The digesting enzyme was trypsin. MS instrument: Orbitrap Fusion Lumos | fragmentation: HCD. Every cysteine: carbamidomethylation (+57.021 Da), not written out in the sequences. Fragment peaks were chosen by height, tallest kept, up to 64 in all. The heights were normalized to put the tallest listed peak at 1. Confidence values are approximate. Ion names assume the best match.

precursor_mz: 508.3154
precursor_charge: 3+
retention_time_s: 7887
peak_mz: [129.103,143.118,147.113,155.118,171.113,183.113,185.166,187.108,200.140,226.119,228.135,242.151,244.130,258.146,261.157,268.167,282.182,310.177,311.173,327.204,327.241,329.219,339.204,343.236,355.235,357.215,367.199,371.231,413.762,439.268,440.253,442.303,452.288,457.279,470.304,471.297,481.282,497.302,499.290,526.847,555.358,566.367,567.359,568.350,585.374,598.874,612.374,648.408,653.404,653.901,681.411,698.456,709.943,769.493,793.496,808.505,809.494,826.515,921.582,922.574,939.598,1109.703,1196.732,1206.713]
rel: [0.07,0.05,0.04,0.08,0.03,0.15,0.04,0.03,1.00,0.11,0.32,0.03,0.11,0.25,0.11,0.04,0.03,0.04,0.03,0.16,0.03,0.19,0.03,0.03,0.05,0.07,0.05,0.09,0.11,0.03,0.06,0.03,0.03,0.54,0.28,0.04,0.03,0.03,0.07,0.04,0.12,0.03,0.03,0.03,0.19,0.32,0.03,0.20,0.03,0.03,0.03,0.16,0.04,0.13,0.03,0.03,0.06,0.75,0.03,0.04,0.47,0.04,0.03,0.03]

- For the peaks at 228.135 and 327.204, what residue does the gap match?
  Gap: 99.069 | Match: valine (V) | Residue mass: 99.068

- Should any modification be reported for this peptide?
  Nope.

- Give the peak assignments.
  147.11 is y1, 261.16 is y2, 457.28 is y4, 585.37 is y5, 698.46 is y6, 769.49 is y7, 826.52 is y8, 413.76 is y8++, 939.60 is y9, 470.30 is y9++, 526.85 is y10++, 1109.70 is y11, 555.36 is y11++, 1196.73 is y12, 598.87 is y12++, 648.41 is y13++, 228.14 is b2, 327.20 is b3, 129.10 is y1-H2O, 244.13 is y2-NH3, 439.27 is y4-H2O, 440.25 is y4-NH3, 568.35 is y5-NH3, 809.49 is y8-NH3, 922.57 is y9-NH3, 310.18 is b3-NH3, 200.14 is a2, 143.12 is GI-CO internal, 171.11 is GI internal, 187.11 is VS internal, 242.15 is LGA internal, 258.15 is SGI internal, 311.17 is PVN internal, 355.24 is ILGA internal, 357.22 is LVSG internal, 371.23 is SGIL internal

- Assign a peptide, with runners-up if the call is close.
  NLVSGILGAIKPVNK - firm, 99%

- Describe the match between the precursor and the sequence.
  Calc. m/z 508.3154, error +0.1 ppm.